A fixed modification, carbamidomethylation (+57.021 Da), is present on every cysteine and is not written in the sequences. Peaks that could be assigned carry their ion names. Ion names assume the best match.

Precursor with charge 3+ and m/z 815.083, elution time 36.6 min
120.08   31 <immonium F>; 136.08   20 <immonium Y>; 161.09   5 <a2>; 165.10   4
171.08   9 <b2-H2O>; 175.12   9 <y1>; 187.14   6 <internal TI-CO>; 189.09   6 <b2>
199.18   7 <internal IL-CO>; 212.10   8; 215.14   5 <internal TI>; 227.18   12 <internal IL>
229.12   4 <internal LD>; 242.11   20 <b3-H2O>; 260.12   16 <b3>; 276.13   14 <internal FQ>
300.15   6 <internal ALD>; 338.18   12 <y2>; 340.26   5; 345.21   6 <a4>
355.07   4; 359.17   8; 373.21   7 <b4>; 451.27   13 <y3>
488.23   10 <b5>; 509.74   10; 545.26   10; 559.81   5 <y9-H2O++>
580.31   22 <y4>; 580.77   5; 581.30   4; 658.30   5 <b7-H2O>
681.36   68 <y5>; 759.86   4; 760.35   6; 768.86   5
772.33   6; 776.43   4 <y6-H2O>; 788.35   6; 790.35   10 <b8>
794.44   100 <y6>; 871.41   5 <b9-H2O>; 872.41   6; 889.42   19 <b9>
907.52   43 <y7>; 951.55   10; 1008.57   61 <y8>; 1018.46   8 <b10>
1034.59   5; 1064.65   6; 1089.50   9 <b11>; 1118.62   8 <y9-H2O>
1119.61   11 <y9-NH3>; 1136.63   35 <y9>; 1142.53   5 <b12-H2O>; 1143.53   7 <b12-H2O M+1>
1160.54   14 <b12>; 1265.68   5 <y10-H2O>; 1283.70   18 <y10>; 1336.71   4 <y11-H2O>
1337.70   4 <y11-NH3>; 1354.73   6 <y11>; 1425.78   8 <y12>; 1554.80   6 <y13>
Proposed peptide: TSALDSTNVEAAFQTILTEIYR
Estimated confidence: confident
Theoretical neutral mass: 2442.2278 Da; Explained intensity: 86%; Source protein: Ras-related protein Rab-11A (RAB11A, P62491); Residues: 153-174; Species: Homo sapiens; Neutral mass: 2442.227 Da

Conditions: Organism of origin: Homo sapiens. Conditions of this sample: run type: fraction series; strain: HEK293; material: cells; fraction: 05. How were the ions fragmented? By HCD.